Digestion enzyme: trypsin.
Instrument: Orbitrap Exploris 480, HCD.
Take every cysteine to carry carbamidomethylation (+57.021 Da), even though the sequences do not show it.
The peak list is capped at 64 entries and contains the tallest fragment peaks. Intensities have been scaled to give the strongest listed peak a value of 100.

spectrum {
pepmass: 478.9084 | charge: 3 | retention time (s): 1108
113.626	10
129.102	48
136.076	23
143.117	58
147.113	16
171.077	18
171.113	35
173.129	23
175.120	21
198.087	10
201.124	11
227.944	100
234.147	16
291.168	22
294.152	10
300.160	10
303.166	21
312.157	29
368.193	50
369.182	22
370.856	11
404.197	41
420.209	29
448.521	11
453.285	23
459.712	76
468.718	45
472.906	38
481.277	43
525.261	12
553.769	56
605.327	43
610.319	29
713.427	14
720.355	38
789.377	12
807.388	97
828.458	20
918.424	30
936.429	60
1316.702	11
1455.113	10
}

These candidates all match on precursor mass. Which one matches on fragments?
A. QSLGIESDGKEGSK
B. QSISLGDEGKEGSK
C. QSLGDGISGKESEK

A: QSLGIESDGKEGSK.

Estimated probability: 99%
Fragment ions:
y1-H2O 129.102
internal-LG-CO 143.117
y1 147.113
internal-LG 171.113
internal-SL-CO 173.129
b2-H2O 198.087
internal-SL 201.124
y2 234.147
y3 291.168
y6 2+ 303.166
b3-NH3 312.157
b4-H2O 368.193
b4-NH3 369.182
y8 2+ 404.197
y4 420.209
y9-H2O 2+ 459.712
y9 2+ 468.718
p-H2O 3+ 472.906
b5-H2O 481.277
y10 2+ 525.261
y11 2+ 553.769
y6 605.327
y12 2+ 610.319
y7 720.355
y8-H2O 789.377
y8 807.388
y9-H2O 918.424
y9 936.429